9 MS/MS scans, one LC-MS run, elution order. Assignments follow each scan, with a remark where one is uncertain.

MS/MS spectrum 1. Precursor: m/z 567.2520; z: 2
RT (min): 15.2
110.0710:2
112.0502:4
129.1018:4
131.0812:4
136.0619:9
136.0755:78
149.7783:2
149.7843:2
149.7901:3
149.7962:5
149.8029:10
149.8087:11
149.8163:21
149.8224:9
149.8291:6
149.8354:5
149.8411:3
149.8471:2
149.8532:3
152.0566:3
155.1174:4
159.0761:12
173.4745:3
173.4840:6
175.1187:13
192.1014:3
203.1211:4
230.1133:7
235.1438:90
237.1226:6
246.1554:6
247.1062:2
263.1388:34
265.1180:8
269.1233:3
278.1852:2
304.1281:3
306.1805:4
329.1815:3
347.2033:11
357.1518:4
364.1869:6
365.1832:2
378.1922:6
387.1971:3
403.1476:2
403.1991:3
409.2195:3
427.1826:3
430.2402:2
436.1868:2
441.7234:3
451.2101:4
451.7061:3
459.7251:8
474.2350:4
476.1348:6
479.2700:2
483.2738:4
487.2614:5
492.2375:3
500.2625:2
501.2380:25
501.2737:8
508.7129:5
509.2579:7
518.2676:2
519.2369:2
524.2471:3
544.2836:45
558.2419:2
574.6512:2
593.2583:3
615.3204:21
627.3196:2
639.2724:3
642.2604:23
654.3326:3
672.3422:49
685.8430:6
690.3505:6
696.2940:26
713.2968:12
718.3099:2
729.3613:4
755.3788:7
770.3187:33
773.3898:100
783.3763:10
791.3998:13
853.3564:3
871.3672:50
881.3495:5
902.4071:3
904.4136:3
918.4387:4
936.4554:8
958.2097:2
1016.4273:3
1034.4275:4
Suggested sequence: VYTGAGGT[Phospho]TAR
How sure: fairly confident, 95%
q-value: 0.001
Ion assignments: 175.1187 -> y1, 246.1554 -> y2, 347.2033 -> y3, 642.2604 -> y6, 713.2968 -> y7, 357.1518 -> y7 2+, 770.3187 -> y8, 871.3672 -> y9, 436.1868 -> y9 2+, 1034.4275 -> y10, 263.1388 -> b2, 364.1869 -> b3, 430.2402 -> y4-H3PO4, 487.2614 -> y5-H3PO4, 544.2836 -> y6-H3PO4, 615.3204 -> y7-H3PO4, 672.3422 -> y8-H3PO4, 773.3898 -> y9-H3PO4, 853.3564 -> y9-H2O, 387.1971 -> y9-H3PO4 2+, 427.1826 -> y9-H2O 2+, 936.4554 -> y10-H3PO4, 1016.4273 -> y10-H2O, 508.7129 -> y10-H2O 2+, 403.1991 -> b4-H2O, 474.2350 -> b5-H2O, 235.1438 -> a2, 518.2676 -> prec-H3PO4 2+, 558.2419 -> prec-H2O 2+, 131.0812 -> int TG-CO, 159.0761 -> int TG, 230.1133 -> int TGA, 237.1226 -> int YT-CO, 247.1062 -> int YT-H2O, 265.1180 -> int YT, 136.0755 -> imm Y

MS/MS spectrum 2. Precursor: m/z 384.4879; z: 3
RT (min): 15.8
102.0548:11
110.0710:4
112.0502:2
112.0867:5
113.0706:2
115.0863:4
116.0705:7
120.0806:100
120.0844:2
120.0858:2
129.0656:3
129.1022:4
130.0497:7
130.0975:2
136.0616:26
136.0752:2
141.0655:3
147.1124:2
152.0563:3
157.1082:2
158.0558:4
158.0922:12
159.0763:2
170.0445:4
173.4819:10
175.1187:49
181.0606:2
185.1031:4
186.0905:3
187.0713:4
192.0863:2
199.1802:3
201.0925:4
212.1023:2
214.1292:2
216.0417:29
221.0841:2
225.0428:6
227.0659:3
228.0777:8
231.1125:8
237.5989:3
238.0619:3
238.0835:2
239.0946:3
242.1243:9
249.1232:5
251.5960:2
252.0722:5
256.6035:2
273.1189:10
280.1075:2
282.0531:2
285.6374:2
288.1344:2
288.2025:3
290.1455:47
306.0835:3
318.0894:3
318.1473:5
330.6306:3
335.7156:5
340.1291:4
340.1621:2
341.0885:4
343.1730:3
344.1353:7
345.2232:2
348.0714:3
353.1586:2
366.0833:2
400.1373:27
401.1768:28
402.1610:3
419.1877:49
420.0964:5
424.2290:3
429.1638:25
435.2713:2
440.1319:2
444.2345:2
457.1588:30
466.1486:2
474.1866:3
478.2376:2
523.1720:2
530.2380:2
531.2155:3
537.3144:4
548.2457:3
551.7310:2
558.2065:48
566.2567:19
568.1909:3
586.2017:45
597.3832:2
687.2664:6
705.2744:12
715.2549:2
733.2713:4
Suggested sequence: Y[Phospho]RGEFEDR
How sure: confident, 99%
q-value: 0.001
Ion assignments: 175.1187 -> y1, 290.1455 -> y2, 419.1877 -> y3, 566.2567 -> y4, 400.1373 -> b2, 457.1588 -> b3, 586.2017 -> b4, 733.2713 -> b5, 157.1082 -> y1-H2O, 158.0922 -> y1-NH3, 273.1189 -> y2-NH3, 401.1768 -> y3-H2O, 402.1610 -> y3-NH3, 201.0925 -> y3-H2O 2+, 548.2457 -> y4-H2O, 440.1319 -> b3-NH3, 568.1909 -> b4-H2O, 715.2549 -> b5-H2O, 216.0417 -> a1, 429.1638 -> a3, 558.2065 -> a4, 705.2744 -> a5, 159.0763 -> int GE-CO, 187.0713 -> int GE, 214.1292 -> int RG, 343.1730 -> int RGE, 102.0548 -> imm E, 112.0867 -> imm R-NH3, 120.0806 -> imm F, 136.0752 -> imm Y

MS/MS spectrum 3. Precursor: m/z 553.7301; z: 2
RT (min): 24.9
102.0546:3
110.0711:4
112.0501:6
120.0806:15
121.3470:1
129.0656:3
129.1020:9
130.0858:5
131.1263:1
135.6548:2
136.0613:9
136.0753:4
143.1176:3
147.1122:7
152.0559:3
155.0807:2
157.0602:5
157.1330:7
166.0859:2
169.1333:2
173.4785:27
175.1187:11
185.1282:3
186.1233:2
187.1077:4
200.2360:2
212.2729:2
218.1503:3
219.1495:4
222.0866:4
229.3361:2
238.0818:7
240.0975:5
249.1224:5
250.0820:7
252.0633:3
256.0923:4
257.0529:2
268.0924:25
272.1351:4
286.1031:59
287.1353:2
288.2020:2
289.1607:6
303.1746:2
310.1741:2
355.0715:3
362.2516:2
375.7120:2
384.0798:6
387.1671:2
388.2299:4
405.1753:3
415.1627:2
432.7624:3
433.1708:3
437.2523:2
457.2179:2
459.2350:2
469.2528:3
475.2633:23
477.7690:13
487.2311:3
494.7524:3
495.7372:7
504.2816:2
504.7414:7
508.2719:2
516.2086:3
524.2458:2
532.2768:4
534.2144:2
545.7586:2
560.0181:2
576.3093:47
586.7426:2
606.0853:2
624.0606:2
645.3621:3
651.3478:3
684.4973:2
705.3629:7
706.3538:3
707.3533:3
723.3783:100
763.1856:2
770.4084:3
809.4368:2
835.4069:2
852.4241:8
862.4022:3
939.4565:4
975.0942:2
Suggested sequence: S[Phospho]SEFTSVNR
How sure: fairly confident, 85%
Not ruled out: SS[Phospho]EFTSVNR (doubtful, 10%)
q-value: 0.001
Ion assignments, assuming the first: 175.1187 -> y1, 289.1607 -> y2, 388.2299 -> y3, 475.2633 -> y4, 576.3093 -> y5, 723.3783 -> y6, 852.4241 -> y7, 939.4565 -> y8, 384.0798 -> b3, 272.1351 -> y2-NH3, 705.3629 -> y6-H2O, 706.3538 -> y6-NH3, 157.0602 -> b2-H3PO4, 286.1031 -> b3-H3PO4, 433.1708 -> b4-H3PO4, 534.2144 -> b5-H3PO4, 504.7414 -> prec-H3PO4 2+, 187.1077 -> int SV, 249.1224 -> int FT, 102.0546 -> imm E, 120.0806 -> imm F

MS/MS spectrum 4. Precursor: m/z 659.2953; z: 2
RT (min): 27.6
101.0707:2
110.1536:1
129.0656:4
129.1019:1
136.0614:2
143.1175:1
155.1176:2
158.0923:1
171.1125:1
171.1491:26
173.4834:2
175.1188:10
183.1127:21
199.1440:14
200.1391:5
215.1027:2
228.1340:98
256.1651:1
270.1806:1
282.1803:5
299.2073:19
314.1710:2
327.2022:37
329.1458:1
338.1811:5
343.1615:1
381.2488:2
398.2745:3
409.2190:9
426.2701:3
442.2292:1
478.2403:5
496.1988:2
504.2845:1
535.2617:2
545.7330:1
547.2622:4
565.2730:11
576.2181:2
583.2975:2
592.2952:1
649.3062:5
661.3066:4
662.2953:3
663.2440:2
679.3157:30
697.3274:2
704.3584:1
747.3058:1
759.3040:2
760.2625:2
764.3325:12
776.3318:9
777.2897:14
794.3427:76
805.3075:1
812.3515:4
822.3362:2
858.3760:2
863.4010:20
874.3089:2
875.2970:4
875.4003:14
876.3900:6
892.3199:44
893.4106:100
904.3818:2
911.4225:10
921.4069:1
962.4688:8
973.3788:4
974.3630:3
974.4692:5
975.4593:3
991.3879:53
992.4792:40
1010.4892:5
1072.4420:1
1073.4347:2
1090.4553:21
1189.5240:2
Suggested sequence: GAVVVDNSS[Phospho]AYR
How sure: confident, 98%
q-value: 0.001
Ion assignments: 175.1188 -> y1, 338.1811 -> y2, 409.2190 -> y3, 576.2181 -> y4, 663.2440 -> y5, 777.2897 -> y6, 892.3199 -> y7, 991.3879 -> y8, 496.1988 -> y8 2+, 1090.4553 -> y9, 545.7330 -> y9 2+, 1189.5240 -> y10, 129.0656 -> b2, 228.1340 -> b3, 327.2022 -> b4, 426.2701 -> b5, 158.0923 -> y1-NH3, 478.2403 -> y4-H3PO4, 565.2730 -> y5-H3PO4, 679.3157 -> y6-H3PO4, 760.2625 -> y6-NH3, 794.3427 -> y7-H3PO4, 874.3089 -> y7-H2O, 875.2970 -> y7-NH3, 893.4106 -> y8-H3PO4, 973.3788 -> y8-H2O, 974.3630 -> y8-NH3, 992.4792 -> y9-H3PO4, 1072.4420 -> y9-H2O, 1073.4347 -> y9-NH3, 101.0707 -> a2, 200.1391 -> a3, 299.2073 -> a4, 398.2745 -> a5, 143.1175 -> int AV-CO, 171.1125 -> int AV, 171.1491 -> int VV-CO, 199.1440 -> int VV, 215.1027 -> int VD, 270.1806 -> int AVV, 314.1710 -> int VVD, 329.1458 -> int VDN

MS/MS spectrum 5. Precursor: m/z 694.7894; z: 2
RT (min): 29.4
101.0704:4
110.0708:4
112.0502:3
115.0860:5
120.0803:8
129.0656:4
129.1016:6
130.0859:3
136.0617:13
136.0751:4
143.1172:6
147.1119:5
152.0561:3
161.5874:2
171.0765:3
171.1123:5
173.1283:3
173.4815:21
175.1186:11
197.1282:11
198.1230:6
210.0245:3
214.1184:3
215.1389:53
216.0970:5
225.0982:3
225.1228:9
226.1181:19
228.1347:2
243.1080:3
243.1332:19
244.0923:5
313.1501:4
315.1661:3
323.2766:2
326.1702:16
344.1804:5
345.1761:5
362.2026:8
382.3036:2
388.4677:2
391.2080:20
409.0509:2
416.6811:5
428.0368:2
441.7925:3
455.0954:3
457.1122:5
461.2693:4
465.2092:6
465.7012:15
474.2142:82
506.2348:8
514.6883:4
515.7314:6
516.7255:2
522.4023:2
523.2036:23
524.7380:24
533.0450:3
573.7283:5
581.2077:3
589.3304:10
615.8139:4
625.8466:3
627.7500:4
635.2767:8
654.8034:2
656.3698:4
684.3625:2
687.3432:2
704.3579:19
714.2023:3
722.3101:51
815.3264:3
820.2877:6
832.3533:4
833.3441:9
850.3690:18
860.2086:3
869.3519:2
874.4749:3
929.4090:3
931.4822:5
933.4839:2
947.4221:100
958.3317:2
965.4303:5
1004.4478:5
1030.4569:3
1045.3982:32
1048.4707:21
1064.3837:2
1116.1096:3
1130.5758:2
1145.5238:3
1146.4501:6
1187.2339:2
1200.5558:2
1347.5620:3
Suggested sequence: EITPQSEDFS[Phospho]R
How sure: confident, 99%
Ion assignments: 175.1186 -> y1, 820.2877 -> y6, 1045.3982 -> y8, 523.2036 -> y8 2+, 1146.4501 -> y9, 573.7283 -> y9 2+, 243.1332 -> b2, 344.1804 -> b3, 391.2080 -> y3-H3PO4, 506.2348 -> y4-H3PO4, 635.2767 -> y5-H3PO4, 722.3101 -> y6-H3PO4, 850.3690 -> y7-H3PO4, 947.4221 -> y8-H3PO4, 474.2142 -> y8-H3PO4 2+, 514.6883 -> y8-NH3 2+, 1048.4707 -> y9-H3PO4, 524.7380 -> y9-H3PO4 2+, 225.1228 -> b2-H2O, 326.1702 -> b3-H2O, 215.1389 -> a2, 198.1230 -> int PQ-CO, 216.0970 -> int QS, 226.1181 -> int PQ, 313.1501 -> int PQS, 101.0704 -> imm Q, 120.0803 -> imm F

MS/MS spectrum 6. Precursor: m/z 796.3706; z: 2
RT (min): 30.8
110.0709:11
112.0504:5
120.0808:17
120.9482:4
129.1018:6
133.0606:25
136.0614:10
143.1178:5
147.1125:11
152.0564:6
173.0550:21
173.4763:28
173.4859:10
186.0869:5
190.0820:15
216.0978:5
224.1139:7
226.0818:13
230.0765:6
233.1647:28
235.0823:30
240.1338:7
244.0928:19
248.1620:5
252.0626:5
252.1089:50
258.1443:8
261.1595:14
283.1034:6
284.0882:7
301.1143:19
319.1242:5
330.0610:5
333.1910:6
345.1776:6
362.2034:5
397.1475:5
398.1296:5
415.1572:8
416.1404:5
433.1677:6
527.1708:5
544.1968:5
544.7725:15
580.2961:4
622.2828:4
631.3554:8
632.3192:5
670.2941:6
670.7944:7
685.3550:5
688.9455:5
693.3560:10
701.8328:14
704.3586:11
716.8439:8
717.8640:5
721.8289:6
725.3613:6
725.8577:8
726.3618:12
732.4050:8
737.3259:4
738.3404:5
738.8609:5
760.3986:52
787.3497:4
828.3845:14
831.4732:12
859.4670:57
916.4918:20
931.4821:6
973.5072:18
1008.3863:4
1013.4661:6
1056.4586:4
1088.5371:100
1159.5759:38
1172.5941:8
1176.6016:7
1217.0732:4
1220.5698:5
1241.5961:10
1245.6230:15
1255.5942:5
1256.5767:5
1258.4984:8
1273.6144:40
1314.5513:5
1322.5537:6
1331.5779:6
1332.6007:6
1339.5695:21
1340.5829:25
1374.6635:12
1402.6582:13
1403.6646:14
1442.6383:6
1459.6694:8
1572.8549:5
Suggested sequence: FIVRDEVGGDANEGN
How sure: confident, 99%
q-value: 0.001
Ion assignments: 133.0606 -> y1, 190.0820 -> y2, 319.1242 -> y3, 433.1677 -> y4, 1331.5779 -> y13, 261.1595 -> b2, 631.3554 -> b5, 760.3986 -> b6, 859.4670 -> b7, 916.4918 -> b8, 973.5072 -> b9, 1088.5371 -> b10, 544.7725 -> b10 2+, 1159.5759 -> b11, 580.2961 -> b11 2+, 1273.6144 -> b12, 1402.6582 -> b13, 701.8328 -> b13 2+, 1459.6694 -> b14, 173.0550 -> y2-NH3, 301.1143 -> y3-H2O, 415.1572 -> y4-H2O, 416.1404 -> y4-NH3, 1314.5513 -> y13-NH3, 1255.5942 -> b12-H2O, 721.8289 -> b14-NH3 2+, 233.1647 -> a2, 732.4050 -> a6, 831.4732 -> a7, 1245.6230 -> a12, 1374.6635 -> a13, 186.0869 -> int AN, 216.0978 -> int NE-CO, 226.0818 -> int NE-H2O, 230.0765 -> int GGD, 244.0928 -> int NE, 120.0808 -> imm F, 1403.6646 -> b13 M+1

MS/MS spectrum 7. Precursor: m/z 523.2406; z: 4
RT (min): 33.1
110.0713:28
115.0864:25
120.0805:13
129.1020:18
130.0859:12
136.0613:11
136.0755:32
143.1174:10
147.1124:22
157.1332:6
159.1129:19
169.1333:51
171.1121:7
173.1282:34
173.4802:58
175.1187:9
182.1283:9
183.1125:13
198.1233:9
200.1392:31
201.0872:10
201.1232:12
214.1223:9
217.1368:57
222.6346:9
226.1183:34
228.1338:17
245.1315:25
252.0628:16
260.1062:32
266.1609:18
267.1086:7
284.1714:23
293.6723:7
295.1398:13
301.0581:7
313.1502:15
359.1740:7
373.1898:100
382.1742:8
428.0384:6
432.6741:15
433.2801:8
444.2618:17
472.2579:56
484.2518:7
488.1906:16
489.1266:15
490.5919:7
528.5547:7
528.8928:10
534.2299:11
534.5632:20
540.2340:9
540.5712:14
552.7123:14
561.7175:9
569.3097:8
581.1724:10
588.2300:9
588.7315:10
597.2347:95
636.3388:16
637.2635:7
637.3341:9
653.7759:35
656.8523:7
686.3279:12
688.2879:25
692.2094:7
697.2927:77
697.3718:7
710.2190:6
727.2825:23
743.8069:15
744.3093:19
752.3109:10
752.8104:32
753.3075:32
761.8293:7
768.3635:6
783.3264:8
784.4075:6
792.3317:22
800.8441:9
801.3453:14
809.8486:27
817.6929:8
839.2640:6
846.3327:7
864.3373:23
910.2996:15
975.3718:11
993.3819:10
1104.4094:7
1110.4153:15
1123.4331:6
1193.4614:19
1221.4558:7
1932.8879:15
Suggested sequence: LMQVPQSLAEEHY[Phospho]AEHK
How sure: confident, 99%
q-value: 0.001
Ion assignments: 147.1124 -> y1, 284.1714 -> y2, 484.2518 -> y4, 727.2825 -> y5, 864.3373 -> y6, 432.6741 -> y6 2+, 993.3819 -> y7, 561.7175 -> y8 2+, 1193.4614 -> y9, 597.2347 -> y9 2+, 653.7759 -> y10 2+, 697.2927 -> y11 2+, 809.8486 -> y13 2+, 540.2340 -> y13 3+, 245.1315 -> b2, 373.1898 -> b3, 472.2579 -> b4, 569.3097 -> b5, 697.3718 -> b6, 784.4075 -> b7, 129.1020 -> y1-H2O, 130.0859 -> y1-NH3, 266.1609 -> y2-H2O, 846.3327 -> y6-H2O, 975.3718 -> y7-H2O, 488.1906 -> y7-H2O 2+, 1104.4094 -> y8-H2O, 552.7123 -> y8-H2O 2+, 588.2300 -> y9-H2O 2+, 688.2879 -> y11-H2O 2+, 752.3109 -> y12-H2O 2+, 752.8104 -> y12-NH3 2+, 800.8441 -> y13-H2O 2+, 217.1368 -> a2, 444.2618 -> a4, 173.1282 -> int SL-CO, 183.1125 -> int SL-H2O, 198.1233 -> int PQ-CO, 200.1392 -> int QV-CO, 201.0872 -> int AE, 201.1232 -> int SL, 226.1183 -> int PQ, 228.1338 -> int QV, 260.1062 -> int MQ, 267.1086 -> int EH, 295.1398 -> int PQS-H2O, 313.1502 -> int PQS, 359.1740 -> int MQV, 581.1724 -> int EHY[Phospho]A, 110.0713 -> imm H, 136.0755 -> imm Y, 540.5712 -> y13 3+ M+1, 588.7315 -> y9-H2O 2+ M+1, 753.3075 -> y12-NH3 2+ M+1, 801.3453 -> y13-H2O 2+ M+1

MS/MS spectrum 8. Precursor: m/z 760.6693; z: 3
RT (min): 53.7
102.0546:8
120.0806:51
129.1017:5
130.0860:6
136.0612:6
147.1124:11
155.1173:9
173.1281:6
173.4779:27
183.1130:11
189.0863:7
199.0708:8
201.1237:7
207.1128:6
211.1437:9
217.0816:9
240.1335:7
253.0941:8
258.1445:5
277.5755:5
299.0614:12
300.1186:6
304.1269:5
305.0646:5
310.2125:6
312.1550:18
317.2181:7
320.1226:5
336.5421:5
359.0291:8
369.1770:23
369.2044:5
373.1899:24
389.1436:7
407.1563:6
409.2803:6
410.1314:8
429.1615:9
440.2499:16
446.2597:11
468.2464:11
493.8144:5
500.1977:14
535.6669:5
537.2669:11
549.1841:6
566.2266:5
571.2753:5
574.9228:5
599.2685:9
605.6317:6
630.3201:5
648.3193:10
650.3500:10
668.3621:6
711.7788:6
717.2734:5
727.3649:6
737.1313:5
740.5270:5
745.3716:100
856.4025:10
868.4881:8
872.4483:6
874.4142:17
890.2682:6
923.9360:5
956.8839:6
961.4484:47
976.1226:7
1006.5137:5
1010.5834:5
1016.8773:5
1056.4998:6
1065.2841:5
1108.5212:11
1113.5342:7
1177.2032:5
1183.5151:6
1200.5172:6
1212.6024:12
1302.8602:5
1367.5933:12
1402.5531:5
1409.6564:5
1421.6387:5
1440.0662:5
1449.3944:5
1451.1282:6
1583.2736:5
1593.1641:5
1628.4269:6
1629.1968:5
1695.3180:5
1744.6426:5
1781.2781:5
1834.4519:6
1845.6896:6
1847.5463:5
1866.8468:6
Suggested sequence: S[Phospho]LEGVSIFGDSFSEPSDEAVK
How sure: fairly confident, 95%
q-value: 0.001
Ion assignments: 147.1124 -> y1, 317.2181 -> y3, 446.2597 -> y4, 648.3193 -> y6, 745.3716 -> y7, 373.1899 -> y7 2+, 874.4142 -> y8, 961.4484 -> y9, 1108.5212 -> y10, 1367.5933 -> y13, 410.1314 -> b3, 566.2266 -> b5, 129.1017 -> y1-H2O, 130.0860 -> y1-NH3, 727.3649 -> y7-H2O, 856.4025 -> y8-H2O, 183.1130 -> b2-H3PO4, 312.1550 -> b3-H3PO4, 369.1770 -> b4-H3PO4, 468.2464 -> b5-H3PO4, 668.3621 -> b7-H3PO4, 872.4483 -> b9-H3PO4, 253.0941 -> a2, 173.1281 -> int SI-CO, 189.0863 -> int SE-CO, 199.0708 -> int SE-H2O, 201.1237 -> int SI, 217.0816 -> int SE, 300.1186 -> int PSD, 320.1226 -> int FGD, 407.1563 -> int FGDS, 429.1615 -> int EPSD, 500.1977 -> int PSDEA, 599.2685 -> int PSDEAV, 102.0546 -> imm E, 120.0806 -> imm F

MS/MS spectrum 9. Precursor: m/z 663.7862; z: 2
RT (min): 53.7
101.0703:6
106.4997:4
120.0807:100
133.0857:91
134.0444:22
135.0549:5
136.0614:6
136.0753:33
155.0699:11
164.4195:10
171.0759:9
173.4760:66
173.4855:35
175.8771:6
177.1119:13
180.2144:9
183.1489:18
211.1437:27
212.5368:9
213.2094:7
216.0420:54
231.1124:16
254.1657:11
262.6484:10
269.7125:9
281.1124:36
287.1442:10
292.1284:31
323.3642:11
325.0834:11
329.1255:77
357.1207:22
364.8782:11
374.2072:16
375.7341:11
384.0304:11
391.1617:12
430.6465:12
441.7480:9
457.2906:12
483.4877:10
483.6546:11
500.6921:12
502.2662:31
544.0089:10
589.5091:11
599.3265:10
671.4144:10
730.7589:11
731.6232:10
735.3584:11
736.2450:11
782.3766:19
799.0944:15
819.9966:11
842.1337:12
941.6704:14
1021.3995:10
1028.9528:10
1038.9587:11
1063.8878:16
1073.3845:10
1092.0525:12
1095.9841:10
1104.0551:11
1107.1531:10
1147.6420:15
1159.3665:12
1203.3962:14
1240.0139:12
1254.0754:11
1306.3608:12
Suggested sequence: YLST[Phospho]PLYQFD
How sure: leaning, 65%
Not ruled out: YLS[Phospho]TPLYQFD (doubtful, 20%)
Ion assignments, assuming the first: 134.0444 -> y1, 281.1124 -> y2, 782.3766 -> y6, 391.1617 -> y3-H2O, 101.0703 -> imm Q, 120.0807 -> imm F, 136.0753 -> imm Y

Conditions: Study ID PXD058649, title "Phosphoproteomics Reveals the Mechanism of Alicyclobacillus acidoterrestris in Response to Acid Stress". Taxonomy: Alicyclobacillus acidoterrestris. Conditions of this sample: material: cells; medium: AAM medium. The protein sample was treated with trypsin for digestion. Which instrument and fragmentation? Q Exactive HF and HCD.